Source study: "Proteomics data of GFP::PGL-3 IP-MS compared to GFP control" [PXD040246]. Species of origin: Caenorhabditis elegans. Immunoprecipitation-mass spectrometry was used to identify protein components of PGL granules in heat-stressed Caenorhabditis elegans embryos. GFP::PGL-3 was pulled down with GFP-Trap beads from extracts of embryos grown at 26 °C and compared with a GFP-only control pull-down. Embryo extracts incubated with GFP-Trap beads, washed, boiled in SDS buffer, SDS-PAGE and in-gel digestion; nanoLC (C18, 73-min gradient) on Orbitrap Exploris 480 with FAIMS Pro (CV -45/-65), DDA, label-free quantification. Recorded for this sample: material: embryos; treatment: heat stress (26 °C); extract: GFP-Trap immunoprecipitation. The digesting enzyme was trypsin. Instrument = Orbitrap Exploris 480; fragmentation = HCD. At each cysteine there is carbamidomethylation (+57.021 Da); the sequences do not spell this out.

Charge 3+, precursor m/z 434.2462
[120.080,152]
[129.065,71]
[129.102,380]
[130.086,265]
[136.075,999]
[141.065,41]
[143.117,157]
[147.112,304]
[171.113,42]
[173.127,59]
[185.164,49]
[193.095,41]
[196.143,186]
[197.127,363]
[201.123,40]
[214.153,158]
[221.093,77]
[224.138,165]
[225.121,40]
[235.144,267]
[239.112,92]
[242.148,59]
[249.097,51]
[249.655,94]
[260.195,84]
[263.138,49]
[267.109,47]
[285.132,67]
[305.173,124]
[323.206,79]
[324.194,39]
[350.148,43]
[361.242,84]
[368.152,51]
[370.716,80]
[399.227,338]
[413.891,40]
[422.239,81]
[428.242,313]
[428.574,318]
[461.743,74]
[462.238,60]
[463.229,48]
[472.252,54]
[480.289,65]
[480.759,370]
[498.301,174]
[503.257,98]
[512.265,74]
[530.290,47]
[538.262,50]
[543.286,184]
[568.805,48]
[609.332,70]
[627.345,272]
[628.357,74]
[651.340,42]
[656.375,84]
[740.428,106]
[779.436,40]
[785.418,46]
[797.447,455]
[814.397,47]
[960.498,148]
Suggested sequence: QLVYGLEHTLK, 0.99
Elemental formula: C60H97N15O17 | Monoisotopic mass: 1299.7187 Da | Precursor error: -1.5 ppm | Protein: RRM domain-containing protein (cfim-2, C1P629) | Residues: 432-442 | Species: Caenorhabditis elegans | Precursor neutral mass: 1299.717 Da
Annotation: 129.102 y1-H2O | 130.086 y1-NH3 | 136.075 Y immonium | 143.117 GL-CO internal | 147.112 y1 | 171.113 GL internal | 214.153 a2 | 224.138 b2-H2O | 225.121 b2-NH3 | 235.144 VY-CO internal | 239.112 HT internal | 242.148 b2 | 249.097 EH-H2O internal | 249.655 y4(2+) | 260.195 y2 | 263.138 VY internal | 267.109 EH internal | 305.173 y5-H2O(2+) | 323.206 b3-H2O | 324.194 b3-NH3 | 361.242 y3 | 368.152 EHT internal | 370.716 y6(2+) | 399.227 y7(2+) | 428.242 prec-H2O(3+) | 428.574 prec-NH3(3+) | 461.743 b8-H2O(2+) | 462.238 b8-NH3(2+) | 472.252 y8-NH3(2+) | 480.289 y4-H2O | 480.759 y8(2+) | 498.301 y4 | 512.265 b9-H2O(2+) | 530.290 y9(2+) | 543.286 b5-H2O | 568.805 b10-H2O(2+) | 609.332 y5-H2O | 627.345 y5 | 656.375 b6-H2O | 740.428 y6 | 779.436 y7-H2O | 785.418 b7-H2O | 797.447 y7 | 960.498 y8